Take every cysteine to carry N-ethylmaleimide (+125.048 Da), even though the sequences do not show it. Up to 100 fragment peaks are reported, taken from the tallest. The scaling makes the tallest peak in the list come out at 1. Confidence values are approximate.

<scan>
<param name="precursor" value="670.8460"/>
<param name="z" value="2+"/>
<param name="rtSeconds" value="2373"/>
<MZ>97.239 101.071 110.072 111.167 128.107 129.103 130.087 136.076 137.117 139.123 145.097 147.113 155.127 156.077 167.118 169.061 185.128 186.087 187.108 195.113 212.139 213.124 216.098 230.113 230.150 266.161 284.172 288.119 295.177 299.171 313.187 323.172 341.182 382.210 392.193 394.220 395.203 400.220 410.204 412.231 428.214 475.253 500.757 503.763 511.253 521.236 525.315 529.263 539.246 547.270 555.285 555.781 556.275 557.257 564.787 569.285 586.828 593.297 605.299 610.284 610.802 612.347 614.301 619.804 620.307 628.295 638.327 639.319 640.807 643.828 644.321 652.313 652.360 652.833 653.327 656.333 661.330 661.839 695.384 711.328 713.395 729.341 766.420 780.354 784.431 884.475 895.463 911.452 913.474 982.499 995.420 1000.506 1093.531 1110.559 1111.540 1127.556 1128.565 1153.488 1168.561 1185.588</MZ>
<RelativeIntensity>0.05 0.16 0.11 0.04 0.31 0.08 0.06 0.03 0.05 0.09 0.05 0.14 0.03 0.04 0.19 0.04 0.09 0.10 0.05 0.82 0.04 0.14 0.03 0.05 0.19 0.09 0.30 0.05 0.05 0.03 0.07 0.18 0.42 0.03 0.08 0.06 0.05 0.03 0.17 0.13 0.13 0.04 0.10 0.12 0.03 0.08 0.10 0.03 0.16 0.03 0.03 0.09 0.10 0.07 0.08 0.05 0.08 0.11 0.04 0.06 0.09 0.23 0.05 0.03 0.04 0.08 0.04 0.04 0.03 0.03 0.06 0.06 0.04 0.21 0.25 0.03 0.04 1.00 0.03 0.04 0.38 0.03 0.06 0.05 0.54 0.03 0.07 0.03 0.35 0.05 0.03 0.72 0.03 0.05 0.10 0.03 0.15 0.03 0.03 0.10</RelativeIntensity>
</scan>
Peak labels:
ion	m/z
imm(Q)	101.071
imm(H)	110.072
a1	128.107
y1-H2O	129.103
y1-NH3	130.087
y1	147.113
a2	185.128
int(GQ)	186.087
b2-H2O	195.113
b2	213.124
int(QS)	216.098
y2-H2O	266.161
y2	284.172
int(SEA)	288.119
a3	313.187
b3-H2O	323.172
b3	341.182
y3-H2O	394.220
y3-NH3	395.203
a4	400.220
b4-H2O	410.204
y3	412.231
b4	428.214
y9^2	500.757
y4	525.315
a5	529.263
b5-H2O	539.246
y10-H2O^2	555.781
y10-NH3^2	556.275
b5	557.257
y10^2	564.787
y11^2	593.297
b6-H2O	610.284
y5	612.347
b6	628.295
p-H2O^2	661.839
y6-H2O	695.384
b7-H2O	711.328
y6	713.395
b7	729.341
y7-H2O	766.420
y7	784.431
y8-H2O	895.463
b9-H2O	911.452
y8	913.474
y9-H2O	982.499
y9	1000.506
y10-H2O	1110.559
y10-NH3	1111.540
y10	1128.565
y11-NH3	1168.561
y11	1185.588
Top hit: (+42.01)-LGQSEATSLQHK (probable, 85%)
Theoretical neutral mass: 1339.6732 Da | Precursor error: +3.2 ppm | Backbone bonds with an ion: 11 of 11

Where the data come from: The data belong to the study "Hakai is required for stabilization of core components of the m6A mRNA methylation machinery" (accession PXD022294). Origin (species): Drosophila melanogaster. The sample: strain: S2R+; material: cells; silac mix: Hakai knockdown (heavy) vs lacZ control knockdown (light), forward. Enzyme: trypsin. The spectra come from Q Exactive Plus, and fragmentation was by HCD.